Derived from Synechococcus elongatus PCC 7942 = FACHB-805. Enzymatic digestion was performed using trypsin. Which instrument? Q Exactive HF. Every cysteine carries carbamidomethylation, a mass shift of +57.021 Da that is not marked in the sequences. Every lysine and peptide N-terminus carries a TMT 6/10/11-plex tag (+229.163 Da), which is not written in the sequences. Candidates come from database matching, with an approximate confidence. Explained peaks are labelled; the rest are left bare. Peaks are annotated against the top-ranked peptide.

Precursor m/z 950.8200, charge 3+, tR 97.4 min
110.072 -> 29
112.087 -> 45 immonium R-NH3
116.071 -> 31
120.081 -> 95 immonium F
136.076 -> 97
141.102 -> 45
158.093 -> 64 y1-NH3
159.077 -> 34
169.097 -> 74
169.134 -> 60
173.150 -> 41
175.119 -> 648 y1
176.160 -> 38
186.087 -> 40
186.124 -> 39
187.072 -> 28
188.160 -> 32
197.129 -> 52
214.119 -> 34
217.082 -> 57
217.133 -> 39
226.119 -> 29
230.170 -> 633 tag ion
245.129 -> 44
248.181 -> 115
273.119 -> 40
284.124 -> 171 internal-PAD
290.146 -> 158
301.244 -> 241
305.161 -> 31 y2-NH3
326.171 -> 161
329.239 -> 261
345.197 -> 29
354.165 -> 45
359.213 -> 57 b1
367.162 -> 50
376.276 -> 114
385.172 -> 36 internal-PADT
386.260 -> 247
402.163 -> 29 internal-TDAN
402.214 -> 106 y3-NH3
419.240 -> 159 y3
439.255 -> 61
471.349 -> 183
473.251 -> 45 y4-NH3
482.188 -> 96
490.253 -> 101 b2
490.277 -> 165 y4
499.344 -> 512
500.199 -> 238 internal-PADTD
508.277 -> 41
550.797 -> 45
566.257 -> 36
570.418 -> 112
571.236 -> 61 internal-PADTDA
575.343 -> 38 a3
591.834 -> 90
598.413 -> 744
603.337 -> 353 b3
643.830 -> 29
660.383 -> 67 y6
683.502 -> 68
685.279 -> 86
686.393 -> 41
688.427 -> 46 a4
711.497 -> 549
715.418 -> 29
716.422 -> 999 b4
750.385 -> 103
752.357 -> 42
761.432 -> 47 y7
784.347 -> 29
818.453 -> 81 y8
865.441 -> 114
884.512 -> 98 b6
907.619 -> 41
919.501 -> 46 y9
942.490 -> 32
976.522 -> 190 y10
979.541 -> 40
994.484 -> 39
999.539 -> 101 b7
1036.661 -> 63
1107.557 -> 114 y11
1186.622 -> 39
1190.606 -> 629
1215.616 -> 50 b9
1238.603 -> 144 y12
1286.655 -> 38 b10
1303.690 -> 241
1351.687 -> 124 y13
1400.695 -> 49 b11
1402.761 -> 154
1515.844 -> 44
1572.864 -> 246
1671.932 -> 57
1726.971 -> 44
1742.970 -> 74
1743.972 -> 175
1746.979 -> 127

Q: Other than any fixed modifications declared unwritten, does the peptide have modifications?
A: Nope.

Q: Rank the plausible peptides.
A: {"EMLLPADTDANVIMMGTGTGIAPFR": "confident"}
Looks chimeric with: VGLVIPVEISVFEDR (2+, m/z 951.05): y2 290.146, b2 386.260, b3 499.344, y4 566.257, b4 598.413, b5 711.497, y6 752.357, y7 865.441, b7 907.619, y8 994.484, b8 1036.661, y10 1190.606, y11 1303.690, y12 1402.761, y13 1515.844, y14 1572.864